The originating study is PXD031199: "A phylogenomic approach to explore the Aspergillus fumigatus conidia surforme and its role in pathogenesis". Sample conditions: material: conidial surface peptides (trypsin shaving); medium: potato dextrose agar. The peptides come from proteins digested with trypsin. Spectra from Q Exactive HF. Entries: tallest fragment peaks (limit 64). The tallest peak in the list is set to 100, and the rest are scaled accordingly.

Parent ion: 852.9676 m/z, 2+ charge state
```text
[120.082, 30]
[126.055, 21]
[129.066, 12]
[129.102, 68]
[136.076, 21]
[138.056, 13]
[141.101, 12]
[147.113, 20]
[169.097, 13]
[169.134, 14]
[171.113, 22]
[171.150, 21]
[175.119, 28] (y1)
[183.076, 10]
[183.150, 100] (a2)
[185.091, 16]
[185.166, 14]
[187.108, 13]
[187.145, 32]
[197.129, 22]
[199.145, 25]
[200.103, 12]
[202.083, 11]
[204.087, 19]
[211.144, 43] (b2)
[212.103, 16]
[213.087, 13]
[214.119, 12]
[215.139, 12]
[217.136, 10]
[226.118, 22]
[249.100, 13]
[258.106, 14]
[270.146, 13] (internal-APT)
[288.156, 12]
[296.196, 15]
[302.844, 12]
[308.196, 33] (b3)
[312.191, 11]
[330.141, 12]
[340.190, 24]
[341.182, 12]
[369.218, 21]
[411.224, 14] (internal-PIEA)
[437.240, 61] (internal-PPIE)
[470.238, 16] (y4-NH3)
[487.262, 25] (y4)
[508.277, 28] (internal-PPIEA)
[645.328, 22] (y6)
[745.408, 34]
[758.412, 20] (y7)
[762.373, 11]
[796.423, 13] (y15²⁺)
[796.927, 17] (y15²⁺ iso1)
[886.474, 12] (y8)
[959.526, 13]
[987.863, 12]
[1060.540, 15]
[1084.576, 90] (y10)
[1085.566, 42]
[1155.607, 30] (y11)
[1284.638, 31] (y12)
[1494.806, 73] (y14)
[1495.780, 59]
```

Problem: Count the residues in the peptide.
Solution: The peptide has 16 residues.

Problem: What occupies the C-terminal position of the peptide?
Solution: R = arginine.

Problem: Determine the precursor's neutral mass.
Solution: 1703.921 Da. Working: subtract the proton mass 1.00728 from the m/z, then multiply by 2.

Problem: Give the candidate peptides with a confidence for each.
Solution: LPPIEAPTQLSAPSQR (0.99)

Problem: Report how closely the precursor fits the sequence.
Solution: Using the theoretical m/z of 852.9676, one obtains an error of 0.0 ppm.

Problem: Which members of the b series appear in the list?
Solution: b2 and b3.

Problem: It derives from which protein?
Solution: Cell pattern formation-associated protein stuA (Aud_005748, A0A8H3NYG2, Aspergillus udagawae), residues 183 to 198 (other genes whose proteins hold it: 4).

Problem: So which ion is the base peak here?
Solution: m/z 183.150 corresponds to a2, i.e. the first 2 residues (LP), charge 1+, minus CO.